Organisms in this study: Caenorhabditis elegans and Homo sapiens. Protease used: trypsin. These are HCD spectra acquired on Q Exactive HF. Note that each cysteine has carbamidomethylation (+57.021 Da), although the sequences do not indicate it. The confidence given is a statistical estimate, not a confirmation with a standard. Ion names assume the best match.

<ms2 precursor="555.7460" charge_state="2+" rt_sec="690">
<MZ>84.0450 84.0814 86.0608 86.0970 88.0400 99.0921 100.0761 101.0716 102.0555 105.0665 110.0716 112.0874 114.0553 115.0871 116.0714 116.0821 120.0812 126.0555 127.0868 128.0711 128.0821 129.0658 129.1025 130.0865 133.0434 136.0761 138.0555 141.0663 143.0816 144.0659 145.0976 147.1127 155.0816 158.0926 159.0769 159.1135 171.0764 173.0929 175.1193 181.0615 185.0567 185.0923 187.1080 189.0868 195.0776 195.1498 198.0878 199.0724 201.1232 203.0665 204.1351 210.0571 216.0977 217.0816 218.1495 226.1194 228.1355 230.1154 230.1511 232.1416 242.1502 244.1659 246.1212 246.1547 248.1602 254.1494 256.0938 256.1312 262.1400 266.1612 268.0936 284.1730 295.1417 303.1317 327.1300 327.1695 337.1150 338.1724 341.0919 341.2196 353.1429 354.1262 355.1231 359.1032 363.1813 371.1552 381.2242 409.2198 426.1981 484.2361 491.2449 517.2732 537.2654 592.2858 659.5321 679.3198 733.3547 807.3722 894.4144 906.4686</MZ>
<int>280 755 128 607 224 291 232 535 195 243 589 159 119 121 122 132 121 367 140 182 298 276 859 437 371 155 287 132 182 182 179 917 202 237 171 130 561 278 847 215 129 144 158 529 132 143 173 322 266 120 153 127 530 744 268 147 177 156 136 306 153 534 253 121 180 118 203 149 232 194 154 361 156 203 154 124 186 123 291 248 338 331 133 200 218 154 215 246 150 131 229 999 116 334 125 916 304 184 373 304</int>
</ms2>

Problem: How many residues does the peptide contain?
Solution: Residue count: 10.

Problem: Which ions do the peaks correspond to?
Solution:
175.1193: y_1+ +R
232.1416: y_2+ +G
363.1813: y_3+ +M
491.2449: y_4+ +Q
592.2858: y_5+ +T
679.3198: y_6+ +S
807.3722: y_7+ +Q
894.4144: y_8+ +S
217.0816: b_2+ +TD
158.0926: y_1-NH3+
199.0724: b_2-H2O+
189.0868: a_2+
84.0450: immonium Q-NH3
88.0400: immonium D
101.0716: immonium Q
112.0874: immonium R-NH3

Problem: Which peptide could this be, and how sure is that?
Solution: TDSQSTQMGR
Estimated confidence: high, 99%

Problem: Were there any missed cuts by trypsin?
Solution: Missed cleavages: none.

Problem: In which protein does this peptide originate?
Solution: ANK_REP_REGION domain-containing protein (CELE_T07C4.3, A0A8S4SL88, Caenorhabditis elegans), residues 2 to 11.

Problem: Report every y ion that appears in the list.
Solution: y1, y2, y3, y4, y5, y6, y7 and y8.

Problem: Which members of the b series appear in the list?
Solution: b2.